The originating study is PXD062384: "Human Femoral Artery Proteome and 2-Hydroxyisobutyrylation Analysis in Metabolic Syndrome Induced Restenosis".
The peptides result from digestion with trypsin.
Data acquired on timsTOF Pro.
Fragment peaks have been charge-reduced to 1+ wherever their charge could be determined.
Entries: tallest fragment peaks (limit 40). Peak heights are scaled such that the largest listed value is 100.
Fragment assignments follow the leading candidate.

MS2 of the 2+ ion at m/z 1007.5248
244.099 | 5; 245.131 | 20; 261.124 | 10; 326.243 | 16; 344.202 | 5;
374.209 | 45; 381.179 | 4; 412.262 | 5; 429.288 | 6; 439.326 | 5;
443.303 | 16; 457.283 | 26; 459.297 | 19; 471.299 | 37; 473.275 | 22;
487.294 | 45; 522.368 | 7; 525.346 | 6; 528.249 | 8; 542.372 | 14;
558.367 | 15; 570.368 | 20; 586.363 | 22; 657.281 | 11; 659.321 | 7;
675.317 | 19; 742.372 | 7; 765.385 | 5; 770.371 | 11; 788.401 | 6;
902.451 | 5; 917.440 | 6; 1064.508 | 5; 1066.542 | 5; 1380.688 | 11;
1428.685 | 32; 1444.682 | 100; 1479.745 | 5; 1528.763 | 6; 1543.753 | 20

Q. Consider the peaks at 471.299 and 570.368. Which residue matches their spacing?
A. Here the gap is 99.069, a match for valine (V) with its residue mass of 99.068.

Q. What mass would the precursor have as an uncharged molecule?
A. 2013.035 Da, i.e. (m/z − 1.00728) × 2.

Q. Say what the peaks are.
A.
- y3 +M[Oxidation]SK, 381.179
- y4 +F, 528.249
- y5 +F, 675.317
- y6 +I, 788.401
- y7 +N, 902.451
- y12, 1444.682
- y13 +V, 1543.753
- b2 +LM, 245.131
- b4 +II, 471.299
- b5 +V, 570.368
- y12-CH4SO, 1380.688
- y13-CH4SO, 1479.745
- a4, 443.303
- a5, 542.372
- internal-IIV, 326.243
- internal-MIIV, 457.283
- internal-PTDTQN, 657.281

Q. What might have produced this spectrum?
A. LMIIVPTDTQNIFFM[Oxidation]SK
Confidence in the match: 99%